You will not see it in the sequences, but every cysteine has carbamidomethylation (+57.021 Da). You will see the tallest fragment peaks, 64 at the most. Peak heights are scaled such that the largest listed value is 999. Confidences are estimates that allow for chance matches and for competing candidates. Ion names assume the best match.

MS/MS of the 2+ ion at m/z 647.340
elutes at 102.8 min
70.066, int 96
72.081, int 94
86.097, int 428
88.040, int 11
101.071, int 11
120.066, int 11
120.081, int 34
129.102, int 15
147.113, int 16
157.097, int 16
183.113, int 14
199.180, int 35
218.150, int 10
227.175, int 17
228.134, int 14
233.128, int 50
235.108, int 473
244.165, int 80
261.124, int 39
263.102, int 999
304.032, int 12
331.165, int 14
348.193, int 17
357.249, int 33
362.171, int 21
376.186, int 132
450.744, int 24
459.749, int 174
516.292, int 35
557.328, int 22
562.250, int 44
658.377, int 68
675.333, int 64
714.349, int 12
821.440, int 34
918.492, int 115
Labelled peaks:
- y1 +K, 147.113
- y2 +P, 244.165
- y3 +L, 357.249
- y5 +AE, 557.328
- y6 +T, 658.377
- y7 +Y, 821.440
- y8 +P, 918.492
- y8^2, 459.749
- y9^2 +L, 516.292
- b2 +DF, 263.102
- b3 +L, 376.186
- y1-H2O, 129.102
- y8-H2O^2, 450.744
- a1, 88.040
- a2, 235.108
- a3, 348.193
- int PY-CO, 233.128
- int PY, 261.124
- int PYT, 362.171
- int PYTAE, 562.250
- int PYTAEL, 675.333
- imm. P, 70.066
- imm. L/I, 86.097
- imm. F, 120.081
Candidate: DFLPYTAELPK
Conf.: 0.99
Formula: C62H92N12O18 | Explained intensity: 92% | Bonds covered: 8 of 10 | Protein's organism: Cryptococcus neoformans | Neutral mass: 1292.665 Da | Stretches of unproven order: D1-F2, A7-E8

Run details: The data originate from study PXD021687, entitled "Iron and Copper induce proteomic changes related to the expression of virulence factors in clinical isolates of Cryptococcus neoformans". The sample derives from Cryptococcus neoformans VNI. Sample conditions: strain: clinical isolate 2807 (VNI); material: cytoplasmic protein extract of yeast cells; medium: minimal medium. Digestion of the proteins employed trypsin. Instrument of acquisition: Q Exactive HF.